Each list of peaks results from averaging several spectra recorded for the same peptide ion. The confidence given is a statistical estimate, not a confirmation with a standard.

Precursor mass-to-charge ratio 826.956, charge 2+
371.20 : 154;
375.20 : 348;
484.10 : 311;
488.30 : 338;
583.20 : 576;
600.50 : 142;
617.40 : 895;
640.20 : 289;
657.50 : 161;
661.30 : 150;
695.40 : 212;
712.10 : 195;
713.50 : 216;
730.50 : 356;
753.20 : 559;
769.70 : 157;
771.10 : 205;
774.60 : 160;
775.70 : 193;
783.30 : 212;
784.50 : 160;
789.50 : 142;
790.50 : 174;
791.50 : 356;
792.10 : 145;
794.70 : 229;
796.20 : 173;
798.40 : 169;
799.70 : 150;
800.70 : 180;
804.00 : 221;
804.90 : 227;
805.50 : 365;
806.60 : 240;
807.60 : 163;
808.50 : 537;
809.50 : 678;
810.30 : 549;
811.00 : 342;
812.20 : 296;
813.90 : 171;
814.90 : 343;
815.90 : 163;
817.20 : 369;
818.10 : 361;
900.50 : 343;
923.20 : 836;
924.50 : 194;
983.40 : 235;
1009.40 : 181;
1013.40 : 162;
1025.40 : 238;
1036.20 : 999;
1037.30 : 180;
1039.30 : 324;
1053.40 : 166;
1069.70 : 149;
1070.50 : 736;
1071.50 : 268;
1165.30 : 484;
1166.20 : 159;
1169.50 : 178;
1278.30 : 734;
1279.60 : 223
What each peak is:
* 375.20 = y3 +NNK
* 488.30 = y4 +L
* 617.40 = y5 +E
* 730.50 = y6 +L
* 900.50 = y8 +AV
* 1013.40 = y9 +L
* 1070.50 = y10 +G
* 1169.50 = y11 +V
* 371.20 = b4
* 484.10 = b5 +L
* 583.20 = b6 +V
* 640.20 = b7 +G
* 753.20 = b8 +L
* 923.20 = b10 +AV
* 1053.40 = y10-NH3
* 1071.50 = y10 iso1
Possible sequences:
- C(+39.99)VGALVGLAVLELNNK - firm
Mods: cyclised carbamidomethylation on C1; Theoretical neutral mass: 1651.8967 Da; Share of listed intensity explained: 33%; Backbone bonds with an ion: 9 of 15; Residues the ladder does not order: C1-A4, A9-V10, N14-K16

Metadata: This one is from Rattus norvegicus. The method of fragmentation was CID. MS2 resolution: low (0.5 m/z tolerance).